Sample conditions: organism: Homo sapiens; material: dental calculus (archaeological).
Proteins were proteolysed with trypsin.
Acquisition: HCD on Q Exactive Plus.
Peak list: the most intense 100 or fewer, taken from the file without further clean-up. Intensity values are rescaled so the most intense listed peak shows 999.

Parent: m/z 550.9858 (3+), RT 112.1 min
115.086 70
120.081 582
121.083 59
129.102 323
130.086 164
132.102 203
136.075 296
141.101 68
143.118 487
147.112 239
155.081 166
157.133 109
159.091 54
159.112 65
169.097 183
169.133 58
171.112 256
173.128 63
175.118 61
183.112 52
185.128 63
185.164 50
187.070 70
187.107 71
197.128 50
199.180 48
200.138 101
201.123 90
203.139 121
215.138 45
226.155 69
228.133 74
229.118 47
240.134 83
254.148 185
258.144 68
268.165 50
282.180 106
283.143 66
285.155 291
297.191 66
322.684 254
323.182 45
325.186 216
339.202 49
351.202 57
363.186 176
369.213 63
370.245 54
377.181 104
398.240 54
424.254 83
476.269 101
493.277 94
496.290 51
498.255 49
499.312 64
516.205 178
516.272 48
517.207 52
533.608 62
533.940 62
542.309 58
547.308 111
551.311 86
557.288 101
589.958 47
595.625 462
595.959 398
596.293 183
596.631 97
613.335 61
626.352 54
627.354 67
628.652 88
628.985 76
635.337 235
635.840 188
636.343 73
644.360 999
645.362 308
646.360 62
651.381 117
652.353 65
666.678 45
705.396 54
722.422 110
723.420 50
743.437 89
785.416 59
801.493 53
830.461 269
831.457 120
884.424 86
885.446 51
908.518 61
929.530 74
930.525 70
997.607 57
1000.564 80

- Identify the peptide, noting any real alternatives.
  GINLPGVAVSVPALSEK
Match confidence: 99%
Close rivals: n/a

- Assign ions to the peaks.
  129.102 y1-H2O; 130.086 y1-NH3; 143.118 a2; 147.112 y1; 171.112 b2; 228.133 GVA internal; 254.148 PGV internal; 258.144 y2-H2O; 268.165 LPG internal; 282.180 PAL internal; 285.155 b3; 322.684 y6++; 323.182 y6++ 13C; 325.186 NLP internal; 363.186 y3; 369.213 PALS internal; 370.245 a4; 398.240 b4; 424.254 PGVAV internal; 476.269 y4; 498.255 PALSE internal; 547.308 y5; 626.352 y6-H2O; 627.354 y13++; 644.360 y6; 645.362 y6 13C; 646.360 y6 13C2; 651.381 b7; 705.396 b8-NH3; 722.422 b8; 723.420 b8 13C; 830.461 y8; 831.457 y8 13C; 908.518 b10; 929.530 y9; 930.525 y9 13C; 1000.564 y10

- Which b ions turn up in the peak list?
  b2, b3, b4, b7, b8 and b10.

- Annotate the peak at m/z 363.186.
  The ion y3 gives the peak at m/z 363.186; it corresponds to the last 3 residues (SEK), charge 1+.